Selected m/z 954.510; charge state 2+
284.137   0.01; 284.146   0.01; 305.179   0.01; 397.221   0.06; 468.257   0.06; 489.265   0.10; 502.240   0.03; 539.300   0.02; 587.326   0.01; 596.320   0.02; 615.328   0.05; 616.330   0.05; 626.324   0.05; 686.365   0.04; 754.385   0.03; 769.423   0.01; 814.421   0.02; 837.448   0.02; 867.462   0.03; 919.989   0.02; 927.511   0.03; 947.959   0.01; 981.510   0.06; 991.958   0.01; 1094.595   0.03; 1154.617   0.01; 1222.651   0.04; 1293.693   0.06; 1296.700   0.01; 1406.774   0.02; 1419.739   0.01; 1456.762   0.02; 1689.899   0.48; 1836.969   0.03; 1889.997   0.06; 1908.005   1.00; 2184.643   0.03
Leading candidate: AFPWLAQINIQHPSASK
Estimated confidence: 0.99
Modifications: none
Molecular formula: C89H134N24O23
Explained intensity: 89%
Cleavages seen: 12 of 16
Precursor neutral mass: 1907.005 Da
Marked peaks: 284.137 PW internal; 305.179 y(3); 397.221 PWL internal; 468.257 PWLA internal; 489.265 y(5); 502.240 b(4); 596.320 PWLAQ internal; 615.328 b(5); 626.324 y(6); 686.365 b(6); 754.385 y(7); 814.421 b(7); 867.462 y(8); 927.511 b(8); 981.510 y(9); 1094.595 y(10); 1154.617 b(10); 1222.651 y(11); 1293.693 y(12); 1406.774 y(13); 1419.739 b(12); 1689.899 y(15); 1836.969 y(16); 1908.005 parent

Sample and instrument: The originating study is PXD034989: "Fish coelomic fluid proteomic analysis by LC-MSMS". Digestion was done with trypsin. Measurements were performed with timsTOF Pro as the instrument.